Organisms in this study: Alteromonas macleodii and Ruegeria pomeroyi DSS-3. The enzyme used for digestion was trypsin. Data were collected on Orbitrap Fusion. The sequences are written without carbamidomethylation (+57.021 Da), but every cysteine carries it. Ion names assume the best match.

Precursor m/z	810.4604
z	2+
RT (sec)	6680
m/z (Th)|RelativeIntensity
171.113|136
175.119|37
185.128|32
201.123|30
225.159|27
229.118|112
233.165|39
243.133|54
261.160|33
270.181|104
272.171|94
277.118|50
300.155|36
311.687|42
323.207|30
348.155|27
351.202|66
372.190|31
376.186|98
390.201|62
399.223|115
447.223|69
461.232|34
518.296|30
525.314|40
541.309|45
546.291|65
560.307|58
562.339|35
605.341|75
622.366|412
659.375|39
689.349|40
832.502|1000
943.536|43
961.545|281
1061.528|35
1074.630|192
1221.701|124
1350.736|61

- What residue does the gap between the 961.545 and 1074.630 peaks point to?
  The spacing of 113.085 matches leucine or isoleucine (L/I), whose residue mass is 113.084.

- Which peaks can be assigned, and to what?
  y1 = 175.12, y2 = 272.17, y5 = 525.31, y6 = 622.37, y8 = 832.50, y9 = 961.55, y10 = 1074.63, y11 = 1221.70, y12 = 1350.74, b2 = 171.11, b3 = 270.18, b4 = 399.22, b5 = 546.29, b6 = 659.38, y6-NH3 = 605.34, y9-H2O = 943.54, a5 = 518.30, internal-VE-CO = 201.12, internal-VE = 229.12, internal-FL-CO = 233.17, internal-LE = 243.13, internal-FL = 261.16, internal-EF = 277.12, internal-PPGV = 351.20, internal-EFL-H2O = 372.19, internal-VEF = 376.19, internal-EFL = 390.20

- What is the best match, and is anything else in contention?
  1. AVVEFLEPIPPGVPR, 0.99